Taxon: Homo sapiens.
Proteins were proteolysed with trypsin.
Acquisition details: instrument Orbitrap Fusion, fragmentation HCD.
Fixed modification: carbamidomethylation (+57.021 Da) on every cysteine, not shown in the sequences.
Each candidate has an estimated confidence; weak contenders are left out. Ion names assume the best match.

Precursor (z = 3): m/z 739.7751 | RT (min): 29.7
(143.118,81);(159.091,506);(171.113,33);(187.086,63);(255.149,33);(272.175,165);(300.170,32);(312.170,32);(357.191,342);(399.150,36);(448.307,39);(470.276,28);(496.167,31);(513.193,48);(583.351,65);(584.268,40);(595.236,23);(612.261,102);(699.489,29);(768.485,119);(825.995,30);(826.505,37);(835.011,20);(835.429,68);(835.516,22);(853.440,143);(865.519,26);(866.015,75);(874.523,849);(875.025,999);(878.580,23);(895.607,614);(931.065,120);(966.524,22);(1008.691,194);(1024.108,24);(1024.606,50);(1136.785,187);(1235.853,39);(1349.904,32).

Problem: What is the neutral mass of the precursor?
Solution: By the relation M = (m/z − 1.00728) × 3, M is 2216.303 Da.

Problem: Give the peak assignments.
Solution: [(699.489, "y6"), (895.607, "y8 +PV"), (448.307, "y8^2"), (1008.691, "y9 +I"), (1136.785, "y10 +K"), (1235.853, "y11 +V"), (1349.904, "y12 +N"), (768.485, "y14^2 +GE"), (825.995, "y15^2 +D"), (874.523, "y16^2 +P"), (931.065, "y17^2 +I"), (1024.108, "y18^2 +W"), (171.113, "b2 +GI"), (357.191, "b3 +W"), (470.276, "b4 +I"), (878.580, "y8-NH3"), (865.519, "y16-H2O^2"), (866.015, "y16-NH3^2"), (143.118, "a2"), (272.175, "int IW-CO"), (300.170, "int IW"), (399.150, "int PDGE"), (513.193, "int PDGEN"), (612.261, "int PDGENV"), (159.091, "imm(W)"), (875.025, "y16^2 13C"), (1024.606, "y18^2 13C")]

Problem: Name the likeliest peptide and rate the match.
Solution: GIWIPDGENVKIPVAIKVLR
Certainty: 0.99
Next best: none close

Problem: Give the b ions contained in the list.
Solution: b2, b3 and b4.